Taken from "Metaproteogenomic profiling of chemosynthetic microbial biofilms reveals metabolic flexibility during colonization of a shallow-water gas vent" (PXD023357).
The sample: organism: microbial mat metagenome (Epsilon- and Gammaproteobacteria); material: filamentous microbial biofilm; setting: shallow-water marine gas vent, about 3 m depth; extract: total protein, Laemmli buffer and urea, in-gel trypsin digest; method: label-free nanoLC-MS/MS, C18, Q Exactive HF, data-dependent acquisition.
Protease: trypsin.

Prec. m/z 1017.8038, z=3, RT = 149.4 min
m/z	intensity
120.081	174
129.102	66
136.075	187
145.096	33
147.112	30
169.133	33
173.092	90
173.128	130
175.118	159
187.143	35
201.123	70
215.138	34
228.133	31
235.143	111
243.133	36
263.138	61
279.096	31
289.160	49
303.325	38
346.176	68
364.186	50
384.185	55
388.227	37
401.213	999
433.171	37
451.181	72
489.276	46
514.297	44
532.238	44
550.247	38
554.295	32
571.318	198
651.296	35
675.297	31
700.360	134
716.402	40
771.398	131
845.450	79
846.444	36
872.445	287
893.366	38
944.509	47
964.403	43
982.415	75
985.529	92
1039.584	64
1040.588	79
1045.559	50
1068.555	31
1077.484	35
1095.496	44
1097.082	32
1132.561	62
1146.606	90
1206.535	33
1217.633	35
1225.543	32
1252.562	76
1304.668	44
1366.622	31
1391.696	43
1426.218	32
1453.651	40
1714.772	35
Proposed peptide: TAYDVTMEALEIGGFSSM[+15.9949]M[+15.9949]ITAEGIPER
Est. probability: 99%
Mods: oxidation on M18 and oxidation on M19
Theoretical neutral mass: 3050.3923 Da
Intensity explained: 72%
Bonds covered: 18 of 27
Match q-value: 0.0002
Order not fixed by the main ion series: T1-A2, Y3-D4, M7-A9, E11-I12, G13-F15, S17-M18, P26-E27
Peak assignments: 120.081 = immonium F, 136.075 = immonium Y, 145.096 = a2, 173.092 = b2, 173.128 = int. VT-CO, 175.118 = y1, 187.143 = int. IT-CO, 201.123 = int. VT, 215.138 = int. IT, 228.133 = int. IGG, 243.133 = int. LE, 279.096 = int. YD, 384.185 = y3-NH3, 401.213 = y3, 433.171 = b4-H2O, 451.181 = b4, 514.297 = y4, 532.238 = b5-H2O, 550.247 = b5, 554.295 = y5-NH3, 571.318 = y5, 651.296 = b6, 700.360 = y6, 771.398 = y7, 872.445 = y8, 893.366 = b8-H2O, 964.403 = b9-H2O, 982.415 = b9, 985.529 = y9, 1077.484 = b10-H2O, 1095.496 = b10, 1132.561 = y10, 1206.535 = b11-H2O, 1366.622 = y12, 1453.651 = y13, 1714.772 = y16